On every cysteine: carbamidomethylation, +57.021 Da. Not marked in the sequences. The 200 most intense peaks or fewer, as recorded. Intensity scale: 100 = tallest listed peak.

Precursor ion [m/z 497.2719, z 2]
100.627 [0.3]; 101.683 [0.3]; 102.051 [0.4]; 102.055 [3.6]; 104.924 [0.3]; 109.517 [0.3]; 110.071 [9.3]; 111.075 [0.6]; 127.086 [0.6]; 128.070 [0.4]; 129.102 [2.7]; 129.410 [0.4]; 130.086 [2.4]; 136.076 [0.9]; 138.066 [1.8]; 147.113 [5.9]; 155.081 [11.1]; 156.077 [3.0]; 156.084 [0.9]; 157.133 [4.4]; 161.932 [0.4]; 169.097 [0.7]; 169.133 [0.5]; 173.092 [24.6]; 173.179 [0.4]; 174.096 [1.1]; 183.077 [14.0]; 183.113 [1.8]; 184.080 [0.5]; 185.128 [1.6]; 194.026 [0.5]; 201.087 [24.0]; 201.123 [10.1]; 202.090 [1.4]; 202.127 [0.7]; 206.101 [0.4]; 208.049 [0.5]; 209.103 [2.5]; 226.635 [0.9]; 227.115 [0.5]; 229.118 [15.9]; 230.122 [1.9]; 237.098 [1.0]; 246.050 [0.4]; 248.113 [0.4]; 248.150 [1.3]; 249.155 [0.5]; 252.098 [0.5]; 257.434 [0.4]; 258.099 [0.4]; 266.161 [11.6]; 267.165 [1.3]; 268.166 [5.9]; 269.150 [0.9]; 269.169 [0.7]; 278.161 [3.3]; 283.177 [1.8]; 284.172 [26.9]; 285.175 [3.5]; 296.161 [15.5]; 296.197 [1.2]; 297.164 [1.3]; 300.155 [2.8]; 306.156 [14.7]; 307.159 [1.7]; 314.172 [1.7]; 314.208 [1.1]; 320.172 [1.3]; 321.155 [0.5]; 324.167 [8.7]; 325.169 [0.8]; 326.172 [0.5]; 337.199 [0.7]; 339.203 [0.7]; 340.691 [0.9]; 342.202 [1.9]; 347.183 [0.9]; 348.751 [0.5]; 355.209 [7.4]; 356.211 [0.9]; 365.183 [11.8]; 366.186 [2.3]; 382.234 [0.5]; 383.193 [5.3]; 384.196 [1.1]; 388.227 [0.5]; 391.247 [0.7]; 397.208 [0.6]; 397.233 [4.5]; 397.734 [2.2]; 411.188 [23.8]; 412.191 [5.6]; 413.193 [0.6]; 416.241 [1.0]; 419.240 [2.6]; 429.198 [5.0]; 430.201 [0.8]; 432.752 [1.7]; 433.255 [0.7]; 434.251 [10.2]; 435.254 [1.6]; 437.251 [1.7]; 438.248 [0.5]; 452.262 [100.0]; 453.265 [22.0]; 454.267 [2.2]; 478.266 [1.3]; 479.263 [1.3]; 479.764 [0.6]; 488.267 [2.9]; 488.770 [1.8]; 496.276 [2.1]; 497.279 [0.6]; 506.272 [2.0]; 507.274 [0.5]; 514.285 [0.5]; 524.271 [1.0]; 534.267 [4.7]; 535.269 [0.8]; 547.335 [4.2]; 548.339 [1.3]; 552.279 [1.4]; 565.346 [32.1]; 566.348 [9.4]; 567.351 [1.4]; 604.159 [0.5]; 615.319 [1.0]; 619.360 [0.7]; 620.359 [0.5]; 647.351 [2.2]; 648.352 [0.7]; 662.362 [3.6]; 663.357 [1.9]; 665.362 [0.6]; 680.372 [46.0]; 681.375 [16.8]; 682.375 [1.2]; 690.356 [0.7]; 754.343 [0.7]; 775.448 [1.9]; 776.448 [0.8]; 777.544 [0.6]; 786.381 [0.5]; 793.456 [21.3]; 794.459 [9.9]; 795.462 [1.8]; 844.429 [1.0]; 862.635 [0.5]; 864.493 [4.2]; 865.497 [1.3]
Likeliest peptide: EALDIPAHK
Probability: 0.99
Other contenders: none in contention
Modified residues: none
Calculated mass: 992.5291 Da
Share of listed intensity explained: 83%
Cleavages seen: 8 of 8
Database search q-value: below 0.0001
Protein match: PKD domain containing protein (Fjoh_0604, A5FMD4)
Measured neutral mass: 992.529 Da
Fragment matches: [(147.11, "y1"), (284.17, "y2"), (355.21, "y3"), (452.26, "y4"), (226.64, "y4++"), (565.35, "y5"), (283.18, "y5++"), (680.37, "y6"), (340.69, "y6++"), (793.46, "y7"), (397.23, "y7++"), (864.49, "y8"), (432.75, "y8++"), (201.09, "b2"), (314.17, "b3"), (429.20, "b4"), (129.10, "y1-H2O"), (130.09, "y1-NH3"), (266.16, "y2-H2O"), (337.20, "y3-H2O"), (434.25, "y4-H2O"), (662.36, "y6-H2O"), (775.45, "y7-H2O"), (388.23, "y7-H2O++"), (183.08, "b2-H2O"), (296.16, "b3-H2O"), (411.19, "b4-H2O"), (524.27, "b5-H2O"), (102.06, "a1"), (173.09, "a2"), (488.27, "precursor-H2O++"), (157.13, "int AL-CO"), (169.10, "int PA"), (185.13, "int AL"), (201.12, "int LD-CO"), (209.10, "int AH"), (229.12, "int LD"), (300.16, "int ALD"), (306.16, "int PAH"), (326.17, "int DIP"), (342.20, "int LDI"), (397.21, "int DIPA"), (419.24, "int IPAH"), (110.07, "imm(H)"), (111.08, "imm(H) M+1"), (174.10, "a2 M+1"), (184.08, "b2-H2O M+1"), (202.09, "b2 M+1"), (202.13, "int LD-CO M+1"), (230.12, "int LD M+1"), (267.17, "y2-H2O M+1"), (285.18, "y2 M+1"), (297.16, "b3-H2O M+1"), (307.16, "int PAH M+1"), (356.21, "y3 M+1"), (397.73, "y7++ M+1"), (412.19, "b4-H2O M+1"), (413.19, "b4-H2O M+2"), (430.20, "b4 M+1"), (433.26, "y8++ M+1"), (435.25, "y4-H2O M+1"), (453.27, "y4 M+1"), (454.27, "y4 M+2"), (488.77, "precursor-H2O++ M+1"), (566.35, "y5 M+1"), (567.35, "y5 M+2"), (681.38, "y6 M+1"), (682.38, "y6 M+2"), (776.45, "y7-H2O M+1"), (794.46, "y7 M+1"), (795.46, "y7 M+2"), (865.50, "y8 M+1")]

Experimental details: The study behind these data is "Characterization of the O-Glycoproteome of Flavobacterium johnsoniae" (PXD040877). Biological source: Flavobacterium johnsoniae UW101. Experimental condition: strain: UW101; extract: SDS-PAGE gel bands, trypsin digest. Proteins were proteolysed with trypsin. Mass spectrometer used: Orbitrap Fusion Lumos.